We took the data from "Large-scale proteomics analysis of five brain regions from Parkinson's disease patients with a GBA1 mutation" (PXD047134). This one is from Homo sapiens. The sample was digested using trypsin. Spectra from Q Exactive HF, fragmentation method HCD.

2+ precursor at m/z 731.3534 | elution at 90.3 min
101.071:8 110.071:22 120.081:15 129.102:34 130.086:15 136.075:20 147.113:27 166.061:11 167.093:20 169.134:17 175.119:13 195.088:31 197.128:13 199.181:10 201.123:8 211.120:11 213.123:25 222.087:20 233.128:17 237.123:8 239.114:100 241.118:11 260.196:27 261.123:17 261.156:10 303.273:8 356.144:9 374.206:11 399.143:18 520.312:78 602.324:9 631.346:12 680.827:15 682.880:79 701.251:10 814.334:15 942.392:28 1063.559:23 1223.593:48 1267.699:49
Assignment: THC[Carbamidomethyl]GNMLQPYLK
Estimated confidence: confident
Chemical formula: C63H100N18O18S2; Calculated mass: 1460.6904 Da; Explained intensity: 60%; Backbone bonds with an ion: 8 of 11; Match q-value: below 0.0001; Protein: Phytanoyl-CoA hydroxylase-interacting protein (PHYHIP, Q92561); Species: Homo sapiens; Observed mass: 1460.692 Da
What each peak is: {"101.071": "imm. Q", "110.071": "imm. H", "129.102": "y1-H2O", "130.086": "y1-NH3", "136.075": "imm. Y", "147.113": "y1", "211.120": "a2", "233.128": "internal-PY-CO", "239.114": "b2", "260.196": "y2", "261.123": "internal-PY", "374.206": "internal-PYL", "399.143": "b3", "520.312": "y4", "631.346": "y5-NH3", "680.827": "y11++", "701.251": "b6", "814.334": "b7", "942.392": "b8", "1063.559": "y9", "1223.593": "y10"}